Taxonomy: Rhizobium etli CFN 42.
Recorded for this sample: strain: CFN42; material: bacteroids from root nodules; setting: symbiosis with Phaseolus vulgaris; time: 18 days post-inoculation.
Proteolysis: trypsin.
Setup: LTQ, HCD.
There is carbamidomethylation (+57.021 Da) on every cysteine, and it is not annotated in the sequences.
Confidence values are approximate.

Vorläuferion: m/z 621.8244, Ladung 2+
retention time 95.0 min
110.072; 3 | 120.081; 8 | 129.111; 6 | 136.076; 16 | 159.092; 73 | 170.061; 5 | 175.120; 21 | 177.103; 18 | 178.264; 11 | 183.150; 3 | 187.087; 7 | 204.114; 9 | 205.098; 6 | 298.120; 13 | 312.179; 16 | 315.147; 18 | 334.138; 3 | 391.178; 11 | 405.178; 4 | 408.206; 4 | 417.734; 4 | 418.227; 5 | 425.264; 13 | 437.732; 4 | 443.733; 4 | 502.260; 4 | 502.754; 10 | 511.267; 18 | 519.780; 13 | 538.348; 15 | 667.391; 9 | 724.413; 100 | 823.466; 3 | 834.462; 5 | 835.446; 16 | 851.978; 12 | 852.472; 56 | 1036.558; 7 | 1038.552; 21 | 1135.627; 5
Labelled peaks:
* 110.072 = Imm-H
* 120.081 = Imm-F
* 159.092 = Imm-W
* 175.120 = y1
* 177.103 = a2
* 187.087 = b2-18
* 205.098 = b2
* 312.179 = y2
* 315.147 = int(WQ)
* 391.178 = b3
* 417.734 = y7-18(2+)
* 418.227 = y7-17(2+)
* 425.264 = y3
* 511.267 = y8-17(2+)
* 519.780 = y8(2+)
* 538.348 = y4
* 667.391 = y5
* 724.413 = y6
* 834.462 = y7-18
* 835.446 = y7-17
* 852.472 = y7
* 1038.552 = y8
Shortlist:
1. GFWQGEIIHR, almost certain, 99%
PTMs: none | Theoretical neutral mass: 1241.6305 Da | Mass error: +3.0 ppm | Matched intensity: 79% | Bond coverage: 8 of 9 | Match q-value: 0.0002 | Protein: Sensor protein FixL (fixL, Q2JYD8)